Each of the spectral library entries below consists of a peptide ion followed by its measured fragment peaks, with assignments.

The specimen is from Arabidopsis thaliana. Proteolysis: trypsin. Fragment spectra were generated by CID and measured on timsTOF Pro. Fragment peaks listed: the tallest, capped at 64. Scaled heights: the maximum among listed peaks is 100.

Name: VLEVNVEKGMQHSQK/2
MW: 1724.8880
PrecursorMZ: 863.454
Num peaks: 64
323.213 2
325.155 2
342.200 3 b_3
342.213 6
354.178 1
362.212 7 y_3
367.247 2
441.277 3 b_4
442.239 2
442.272 3
466.188 2
499.264 4 y_4
529.331 2
541.360 1
555.309 2 b_5
555.328 5
556.297 1
564.207 2
611.305 3
627.331 2 y_5
637.363 1 b_6-NH3
643.330 2 y_11(2+)
643.878 2
654.388 1 b_6
666.355 1
684.391 2
684.860 6
685.352 1
692.866 6 y_12(2+)
692.889 4
694.362 3
704.873 2
720.380 3
731.872 2
742.411 3
753.361 1
757.385 3 y_13(2+)
757.405 1
758.389 6
790.927 1
813.926 2 y_14(2+)
814.434 3 y_14(2+) iso1
815.369 1 y_7
815.397 5
816.431 1
819.876 2
854.813 1
855.946 1
856.449 2
943.476 1 y_8
943.506 5
944.468 3
1072.536 7 y_9
1072.580 2
1129.239 1
1130.500 1
1154.587 2 y_10-NH3
1171.613 4 y_10
1171.728 2
1270.603 2
1347.666 2 b_12-NH3
1597.835 7
1707.918 9
1725.924 100 p
Assignment confidence: very strong, 99%

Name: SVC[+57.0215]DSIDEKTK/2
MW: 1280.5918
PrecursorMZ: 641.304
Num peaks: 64
276.071 3
298.138 2
345.089 2
347.147 4 b_3
363.106 3
364.102 2
376.263 6 y_3
382.216 2
385.145 3
410.736 3 y_7(2+)
413.155 4
435.770 2
442.115 2
444.263 2
446.211 2
458.172 2
458.198 2
462.169 4 b_4
472.163 2
476.187 2 internal-C[+57.0215]DSI
487.312 3
505.306 5 y_4
531.197 2 b_5-H2O
539.273 3
539.757 7 y_9-NH3(2+)
548.470 2
549.282 3
549.867 2
569.306 2
588.311 2
591.215 5
597.794 2 y_10(2+)
598.304 2
602.331 5 y_5-H2O
615.799 3
620.316 4
620.332 19 y_5
620.360 3
623.298 2
623.794 2
632.302 13 p-H2O(2+)
652.300 2
686.247 2
692.371 2
702.243 2
707.791 2
725.295 3
733.424 8 y_6
734.389 2
789.385 2
802.459 2
820.449 18 y_7
821.423 2
821.509 3
849.363 2
870.404 2
917.474 2 y_8-H2O
935.471 22 y_8
935.498 4
1078.530 2
1095.512 100 y_9
1096.565 2
1281.612 59 p
1281.674 12
Assignment confidence: very strong, 99%